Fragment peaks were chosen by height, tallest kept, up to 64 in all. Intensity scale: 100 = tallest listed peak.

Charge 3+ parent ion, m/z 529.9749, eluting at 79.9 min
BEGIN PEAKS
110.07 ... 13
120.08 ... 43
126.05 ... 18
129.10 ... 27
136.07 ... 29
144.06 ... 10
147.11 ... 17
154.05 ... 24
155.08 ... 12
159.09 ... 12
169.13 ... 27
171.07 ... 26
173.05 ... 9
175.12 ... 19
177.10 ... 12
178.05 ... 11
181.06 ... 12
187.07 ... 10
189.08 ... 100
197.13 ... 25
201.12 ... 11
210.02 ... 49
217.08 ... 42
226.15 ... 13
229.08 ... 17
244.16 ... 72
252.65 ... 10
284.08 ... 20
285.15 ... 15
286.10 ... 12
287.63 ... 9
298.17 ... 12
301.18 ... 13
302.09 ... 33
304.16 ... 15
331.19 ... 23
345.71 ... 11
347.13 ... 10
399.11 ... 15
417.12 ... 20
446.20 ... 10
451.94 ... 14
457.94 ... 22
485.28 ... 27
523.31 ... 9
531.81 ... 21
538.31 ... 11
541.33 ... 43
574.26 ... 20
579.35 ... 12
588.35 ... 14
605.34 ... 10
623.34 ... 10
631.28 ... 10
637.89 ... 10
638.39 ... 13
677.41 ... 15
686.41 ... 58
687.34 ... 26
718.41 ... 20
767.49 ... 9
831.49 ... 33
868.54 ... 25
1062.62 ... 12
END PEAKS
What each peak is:
ion	m/z
y1	147.11
y2	244.16
y3	331.19
y5	541.33
y7	767.49
y8	868.54
y9	1062.62
y9^2	531.81
y10^2	588.35
y11^2	637.89
y12^2	686.41
y12^3	457.94
b2	217.08
y1-H2O	129.10
y2-H2O	226.15
y5-H2O	523.31
y10-H2O^2	579.35
y12-H2O^2	677.41
a2	189.08
int. PLS	298.17
int. PVIH[+57.0215]TL	718.41
immonium H	110.07
y11^2 iso1	638.39
Likeliest peptide: SEPVIH[+57.0215]TLLPLSPK (prob. 90%)
Error: -0.2 ppm | Backbone bonds with an ion: 10 of 13 | Neutral mass: 1586.903 Da | Order not shown by the fragments: S1-E2, P10-L11

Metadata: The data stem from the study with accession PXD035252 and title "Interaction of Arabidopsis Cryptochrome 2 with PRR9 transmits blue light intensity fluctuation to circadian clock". Origin (species): Arabidopsis thaliana. Conditions of this sample: genotype: PRR9:PRR9-GFP transgenic; material: seedlings; treatment: blue light 40 µmol m-2 s-1; time: 5 h blue light from ZT0 (ZT5); medium: MS medium with 3% sucrose; extract: GFP-Trap immunoprecipitation of PRR9-GFP, on-bead trypsin digest. Protease used: trypsin. Recorded with HCD fragmentation (instrument: Orbitrap Fusion Lumos).